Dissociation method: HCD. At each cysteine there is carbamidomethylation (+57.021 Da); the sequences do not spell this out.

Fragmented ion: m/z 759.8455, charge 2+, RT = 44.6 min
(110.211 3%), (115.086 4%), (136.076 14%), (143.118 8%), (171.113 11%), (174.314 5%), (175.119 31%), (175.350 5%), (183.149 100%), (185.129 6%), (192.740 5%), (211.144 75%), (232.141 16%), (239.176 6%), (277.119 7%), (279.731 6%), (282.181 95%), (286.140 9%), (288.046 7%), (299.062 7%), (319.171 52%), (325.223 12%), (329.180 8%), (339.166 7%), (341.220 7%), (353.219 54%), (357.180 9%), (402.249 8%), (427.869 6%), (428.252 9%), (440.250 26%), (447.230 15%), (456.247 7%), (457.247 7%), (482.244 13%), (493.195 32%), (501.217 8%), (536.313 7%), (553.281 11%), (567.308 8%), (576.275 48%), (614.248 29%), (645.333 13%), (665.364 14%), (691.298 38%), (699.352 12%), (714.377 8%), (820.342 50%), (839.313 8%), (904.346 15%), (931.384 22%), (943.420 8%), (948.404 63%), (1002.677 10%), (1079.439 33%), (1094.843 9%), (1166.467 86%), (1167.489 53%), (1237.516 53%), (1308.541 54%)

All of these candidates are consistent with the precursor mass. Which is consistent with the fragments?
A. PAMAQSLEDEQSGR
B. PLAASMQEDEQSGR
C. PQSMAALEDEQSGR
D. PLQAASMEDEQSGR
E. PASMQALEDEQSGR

B; PLAASMQEDEQSGR. b and y ions matched in the spectrum: 9 for A, 18 for B, 9 for C, 11 for D and 9 for E.

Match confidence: high
Ion assignments: y1 = 175.119 | y2 = 232.141 | y3 = 319.171 | y4 = 447.230 | y5 = 576.275 | y6 = 691.298 | y7 = 820.342 | y8 = 948.404 | y9 = 1079.439 | y10 = 1166.467 | y11 = 1237.516 | y12 = 1308.541 | b2 = 211.144 | b3 = 282.181 | b4 = 353.219 | b5 = 440.250 | b7 = 699.352 | b9 = 943.420 | y8-NH3 = 931.384 | b6-H2O = 553.281 | a2 = 183.149 | a4 = 325.223 | internal LA = 185.129